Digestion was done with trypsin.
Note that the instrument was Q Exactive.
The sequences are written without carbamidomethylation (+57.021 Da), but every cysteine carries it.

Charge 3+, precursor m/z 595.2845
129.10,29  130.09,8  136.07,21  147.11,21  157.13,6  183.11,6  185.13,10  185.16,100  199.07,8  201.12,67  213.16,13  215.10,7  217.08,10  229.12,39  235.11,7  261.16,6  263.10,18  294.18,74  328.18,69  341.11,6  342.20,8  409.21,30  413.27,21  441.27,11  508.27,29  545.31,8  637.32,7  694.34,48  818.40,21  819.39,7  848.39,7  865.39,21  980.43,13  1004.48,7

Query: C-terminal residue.
K, that is, lysine.

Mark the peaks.
147.11 y1; 294.18 y2; 409.21 y3; 508.27 y4; 637.32 y5; 694.34 y6; 865.39 y8; 980.43 y9; 213.16 b2; 328.18 b3; 441.27 b4; 129.10 y1-H2O; 130.09 y1-NH3; 185.16 a2; 413.27 a4; 199.07 DT-H2O internal; 201.12 ID-CO internal; 215.10 VD internal; 217.08 DT internal; 229.12 ID internal; 235.11 FD-CO internal; 261.16 IF internal; 263.10 FD internal

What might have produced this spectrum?
1. VIDIFDTDGNGEVDFK: secure

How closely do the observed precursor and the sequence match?
Compared with the calculated m/z (595.2843), the error amounts to +0.3 ppm.

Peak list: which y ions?
y1, y2, y3, y4, y5, y6, y8 and y9.